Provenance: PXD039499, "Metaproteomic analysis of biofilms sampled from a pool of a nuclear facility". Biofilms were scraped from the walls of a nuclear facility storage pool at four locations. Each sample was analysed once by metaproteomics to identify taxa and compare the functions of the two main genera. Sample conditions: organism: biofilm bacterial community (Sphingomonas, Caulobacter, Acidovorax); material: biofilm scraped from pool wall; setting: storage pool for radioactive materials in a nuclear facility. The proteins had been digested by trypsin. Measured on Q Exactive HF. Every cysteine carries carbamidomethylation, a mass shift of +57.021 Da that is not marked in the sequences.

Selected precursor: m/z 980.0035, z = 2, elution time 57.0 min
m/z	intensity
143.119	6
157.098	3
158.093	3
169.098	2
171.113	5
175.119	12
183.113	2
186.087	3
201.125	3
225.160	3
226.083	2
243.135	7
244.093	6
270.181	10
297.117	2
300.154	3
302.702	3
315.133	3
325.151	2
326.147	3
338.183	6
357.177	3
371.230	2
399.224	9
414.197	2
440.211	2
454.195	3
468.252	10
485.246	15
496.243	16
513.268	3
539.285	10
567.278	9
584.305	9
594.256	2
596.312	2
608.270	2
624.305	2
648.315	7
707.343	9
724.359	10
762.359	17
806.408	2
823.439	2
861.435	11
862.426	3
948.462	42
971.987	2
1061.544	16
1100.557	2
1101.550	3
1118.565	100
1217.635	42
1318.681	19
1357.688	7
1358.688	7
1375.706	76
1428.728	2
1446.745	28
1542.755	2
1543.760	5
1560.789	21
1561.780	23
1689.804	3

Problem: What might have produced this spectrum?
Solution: VGLENAGTVGLSVNYFYR
Estimated confidence: 99%
Close rivals: none

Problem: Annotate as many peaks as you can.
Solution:
y9 1118.565
y12 1375.706
y7 948.462
y10 1217.635
y13 1446.745
y14 isotope 1561.780
y14 1560.789
y11 1318.681
y5 762.359
b5-NH3 496.243
y8 1061.544
y1 175.119
y6 861.435
b3 270.181
b8-H2O 724.359
b6-NH3 567.278
b4 399.224
b6 584.305
y4 648.315
y12-NH3 1358.688
y12-H2O 1357.688
internal LE 243.135
y2 338.183
internal EN 244.093
internal GL-CO 143.119
internal GL 171.113
y14-NH3 1543.760
internal NA 186.087
internal LEN 357.177
b2 157.098
internal ENA 315.133
internal TV 201.125
b5 513.268
internal GLE 300.154
y1-NH3 158.093
a4 371.230
b9-H2O 823.439
internal TV-H2O 183.113
internal GLEN 414.197
internal EN-H2O 226.083
y13-H2O 1428.728
b7-NH3 624.305
y9-H2O 1100.557
internal ENA-H2O 297.117

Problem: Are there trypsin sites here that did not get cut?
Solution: Count: 0.